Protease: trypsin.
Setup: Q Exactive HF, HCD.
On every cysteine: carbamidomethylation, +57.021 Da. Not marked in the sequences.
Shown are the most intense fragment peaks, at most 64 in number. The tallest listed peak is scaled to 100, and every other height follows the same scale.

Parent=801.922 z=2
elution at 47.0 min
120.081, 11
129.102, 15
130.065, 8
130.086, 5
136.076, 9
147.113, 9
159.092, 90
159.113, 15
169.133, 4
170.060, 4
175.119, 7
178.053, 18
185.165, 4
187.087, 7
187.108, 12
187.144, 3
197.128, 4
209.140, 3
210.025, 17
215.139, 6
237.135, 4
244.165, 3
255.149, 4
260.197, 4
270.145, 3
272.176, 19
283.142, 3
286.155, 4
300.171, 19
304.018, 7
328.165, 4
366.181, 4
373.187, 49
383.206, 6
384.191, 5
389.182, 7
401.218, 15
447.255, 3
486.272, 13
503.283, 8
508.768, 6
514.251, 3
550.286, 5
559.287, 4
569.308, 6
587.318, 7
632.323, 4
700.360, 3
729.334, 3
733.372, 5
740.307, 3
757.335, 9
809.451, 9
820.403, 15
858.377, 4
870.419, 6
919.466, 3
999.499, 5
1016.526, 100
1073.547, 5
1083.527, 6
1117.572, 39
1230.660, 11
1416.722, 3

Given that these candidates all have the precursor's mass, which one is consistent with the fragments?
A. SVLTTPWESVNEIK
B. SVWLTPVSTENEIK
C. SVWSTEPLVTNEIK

B - SVWLTPVSTENEIK.

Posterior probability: 99%
Ions assigned: y(1)-H2O+ 129.102, y(1)-NH3+ 130.086, y(1)+ 147.113, Imm-W 159.092, a(2)+ 159.113, internal PV-CO 169.133, b(2)+ 187.108, internal LT-CO 187.144, internal PV 197.128, internal LT 215.139, y(2)+ 260.197, internal WL-CO 272.176, internal VW 286.155, internal WL 300.171, b(3)+ 373.187, internal WLT-H2O 383.206, internal WLT 401.218, b(4)+ 486.272, y(4)+ 503.283, y(9)++ 508.768, internal PVSTE 514.251, y(10)-H2O++ 550.286, y(10)++ 559.287, b(5)-H2O+ 569.308, b(5)+ 587.318, y(5)+ 632.323, y(12)-NH3++ 700.360, y(6)+ 733.372, y(7)+ 820.403, y(8)+ 919.466, y(9)-NH3+ 999.499, y(9)+ 1016.526, y(10)+ 1117.572, y(11)+ 1230.660